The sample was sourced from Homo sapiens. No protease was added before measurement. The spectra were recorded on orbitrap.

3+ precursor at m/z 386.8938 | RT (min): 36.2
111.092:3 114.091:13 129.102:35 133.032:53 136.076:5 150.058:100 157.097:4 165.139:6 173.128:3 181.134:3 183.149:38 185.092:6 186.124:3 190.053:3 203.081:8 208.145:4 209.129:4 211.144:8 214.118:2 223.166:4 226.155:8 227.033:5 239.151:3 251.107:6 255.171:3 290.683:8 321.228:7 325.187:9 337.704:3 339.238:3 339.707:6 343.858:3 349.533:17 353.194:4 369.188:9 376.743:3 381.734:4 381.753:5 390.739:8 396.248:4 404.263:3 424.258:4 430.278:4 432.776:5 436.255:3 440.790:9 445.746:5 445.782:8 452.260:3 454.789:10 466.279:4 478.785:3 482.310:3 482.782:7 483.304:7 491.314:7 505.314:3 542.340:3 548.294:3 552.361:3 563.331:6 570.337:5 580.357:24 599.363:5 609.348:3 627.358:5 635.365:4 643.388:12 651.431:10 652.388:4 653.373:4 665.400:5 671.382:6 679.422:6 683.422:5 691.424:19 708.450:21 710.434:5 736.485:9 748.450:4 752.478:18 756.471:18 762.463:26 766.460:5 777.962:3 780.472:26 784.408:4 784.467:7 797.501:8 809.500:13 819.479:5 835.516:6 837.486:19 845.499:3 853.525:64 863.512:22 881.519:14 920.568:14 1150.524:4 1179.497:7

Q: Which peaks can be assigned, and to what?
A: 150.06 -> y1 | 580.36 -> PINVR internal | 708.45 -> b6 | 691.42 -> b6-NH3 | 454.79 -> b8 2+ | 325.19 -> PIN internal | 445.78 -> b8-H2O 2+ | 226.16 -> b2 | 321.23 -> b3-H2O | 483.30 -> INVR internal | 679.42 -> PINVRV internal | 251.11 -> y2 | 209.13 -> b2-NH3 | 208.15 -> b2-H2O | 424.26 -> PINV internal | 436.26 -> b4-NH3 | 505.31 -> b9 2+ | 339.24 -> b3 | 404.26 -> b7 2+

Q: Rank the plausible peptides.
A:
1. KPINVRVTTM, 0.99

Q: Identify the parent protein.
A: Ezrin (EZR, P15311), residues 3 to 12 (other genes whose proteins hold it: 1).

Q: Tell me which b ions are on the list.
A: b2, b3, b6, b7, b8 and b9.